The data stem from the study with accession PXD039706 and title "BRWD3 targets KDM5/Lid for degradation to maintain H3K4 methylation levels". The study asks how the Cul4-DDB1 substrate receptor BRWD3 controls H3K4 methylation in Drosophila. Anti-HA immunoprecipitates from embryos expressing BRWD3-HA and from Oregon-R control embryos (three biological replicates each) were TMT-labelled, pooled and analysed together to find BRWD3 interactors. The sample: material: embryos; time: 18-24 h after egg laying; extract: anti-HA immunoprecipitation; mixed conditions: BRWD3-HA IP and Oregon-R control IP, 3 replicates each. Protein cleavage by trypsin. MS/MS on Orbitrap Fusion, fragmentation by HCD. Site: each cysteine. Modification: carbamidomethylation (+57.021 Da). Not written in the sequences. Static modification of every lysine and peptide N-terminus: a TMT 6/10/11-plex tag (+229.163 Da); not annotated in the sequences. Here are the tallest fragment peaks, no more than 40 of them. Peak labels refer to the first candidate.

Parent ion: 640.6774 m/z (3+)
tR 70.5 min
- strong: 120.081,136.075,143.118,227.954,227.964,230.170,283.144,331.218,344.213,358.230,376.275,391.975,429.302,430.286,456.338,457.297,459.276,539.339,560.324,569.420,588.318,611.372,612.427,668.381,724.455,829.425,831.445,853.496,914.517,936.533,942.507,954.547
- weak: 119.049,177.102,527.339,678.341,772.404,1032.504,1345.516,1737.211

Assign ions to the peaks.
y1 376.275; y2 539.339; y3 668.381; y4 831.445; b1 358.230; b2 459.276; b3 588.318; b5 772.404; b6 829.425; b7 942.507; a3 560.324; a7 914.517; F immonium 120.081; Y immonium 136.075; intact tag 230.170

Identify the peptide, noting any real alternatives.
QTEPSGIFYEYK
ID confidence: near certain, 99%

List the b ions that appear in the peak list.
b1, b2, b3, b5, b6 and b7.

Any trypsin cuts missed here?
No.

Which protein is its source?
Proteasome subunit alpha type-7-1 (Prosalpha4, P22769), residues 148 to 159.